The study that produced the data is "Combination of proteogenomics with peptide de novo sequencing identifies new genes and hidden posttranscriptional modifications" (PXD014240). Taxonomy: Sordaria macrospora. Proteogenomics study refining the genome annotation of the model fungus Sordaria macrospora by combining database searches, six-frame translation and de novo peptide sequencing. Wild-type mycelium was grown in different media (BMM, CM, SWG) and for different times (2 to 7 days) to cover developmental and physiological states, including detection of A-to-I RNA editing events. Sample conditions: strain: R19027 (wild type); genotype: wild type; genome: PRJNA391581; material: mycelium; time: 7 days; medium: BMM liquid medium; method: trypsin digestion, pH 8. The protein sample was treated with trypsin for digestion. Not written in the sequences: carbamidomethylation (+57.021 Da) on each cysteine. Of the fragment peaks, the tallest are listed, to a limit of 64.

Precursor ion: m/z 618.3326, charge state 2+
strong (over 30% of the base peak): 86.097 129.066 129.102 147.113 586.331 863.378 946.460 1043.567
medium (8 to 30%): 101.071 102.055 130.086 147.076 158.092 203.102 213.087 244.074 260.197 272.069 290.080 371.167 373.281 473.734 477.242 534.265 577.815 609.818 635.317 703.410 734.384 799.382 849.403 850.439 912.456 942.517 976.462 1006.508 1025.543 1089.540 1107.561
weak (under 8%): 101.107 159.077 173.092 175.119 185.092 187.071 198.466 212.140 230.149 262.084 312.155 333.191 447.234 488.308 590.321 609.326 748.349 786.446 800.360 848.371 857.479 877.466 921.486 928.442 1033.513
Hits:
1) KTEEM[+15.9949]IDLLK 99%
PTMs: oxidation on M5 | Calculated mass: 1234.6479 Da | Mass error: +2.2 ppm | Cleavages seen: 7 of 9 | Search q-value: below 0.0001 | Source protein: Uncharacterized protein (SMACR_06020, A0A8S8ZFK3) | Order not shown by the fragments: E4-I6
Ions assigned:
86.097,Imm-L/I
101.107,a1
102.055,Imm-E
129.102,y1-H2O
130.086,y1-NH3
147.113,y1
212.140,b2-H2O
230.149,b2
260.197,y2
373.281,y3
488.308,y4
586.331,precursor-CH4SO^2+
609.326,precursor-H2O^2+
609.818,precursor-NH3^2+
748.349,b6
799.382,b7-CH4SO
863.378,b7
877.466,y7
942.517,y8-CH4SO
976.462,b8
1006.508,y8
1025.543,b9-CH4SO
1089.540,b9
1107.561,y9